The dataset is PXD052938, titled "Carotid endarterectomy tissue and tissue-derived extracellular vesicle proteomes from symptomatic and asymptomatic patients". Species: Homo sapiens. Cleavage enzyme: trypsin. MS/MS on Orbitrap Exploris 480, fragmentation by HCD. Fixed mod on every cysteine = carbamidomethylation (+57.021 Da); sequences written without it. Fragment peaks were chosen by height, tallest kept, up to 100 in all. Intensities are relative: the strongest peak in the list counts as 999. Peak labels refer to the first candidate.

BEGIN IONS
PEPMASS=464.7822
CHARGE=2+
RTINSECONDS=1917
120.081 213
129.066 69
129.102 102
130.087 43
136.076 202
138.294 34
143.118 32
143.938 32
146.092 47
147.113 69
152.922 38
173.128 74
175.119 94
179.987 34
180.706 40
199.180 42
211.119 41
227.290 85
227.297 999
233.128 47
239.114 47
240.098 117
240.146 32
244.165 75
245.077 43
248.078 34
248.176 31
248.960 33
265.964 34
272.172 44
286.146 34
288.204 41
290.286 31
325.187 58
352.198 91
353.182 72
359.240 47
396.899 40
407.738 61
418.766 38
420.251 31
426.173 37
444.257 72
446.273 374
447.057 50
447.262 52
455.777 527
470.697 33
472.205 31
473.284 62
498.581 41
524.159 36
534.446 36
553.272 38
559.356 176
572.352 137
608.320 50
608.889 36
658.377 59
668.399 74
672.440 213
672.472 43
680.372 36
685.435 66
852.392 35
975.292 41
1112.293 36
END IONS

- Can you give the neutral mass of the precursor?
  927.550 Da [(m/z − 1.00728) × 2].

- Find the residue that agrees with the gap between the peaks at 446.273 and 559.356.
  For a gap of 113.083, the match is leucine or isoleucine (L/I), with residue mass 113.084.

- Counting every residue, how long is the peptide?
  It contains 8 residues.

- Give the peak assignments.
  y1 +R at 175.119 | y2 +I at 288.204 | y3 +A at 359.240 | y4 +S at 446.273 | y5 +L at 559.356 | y6 +L at 672.440 | b2-H2O at 239.114 | b2-NH3 at 240.098 | b3-H2O at 352.198 | b3-NH3 at 353.182 | p-H2O++ at 455.777

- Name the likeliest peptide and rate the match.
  {"QQLLSAIR": 0.99}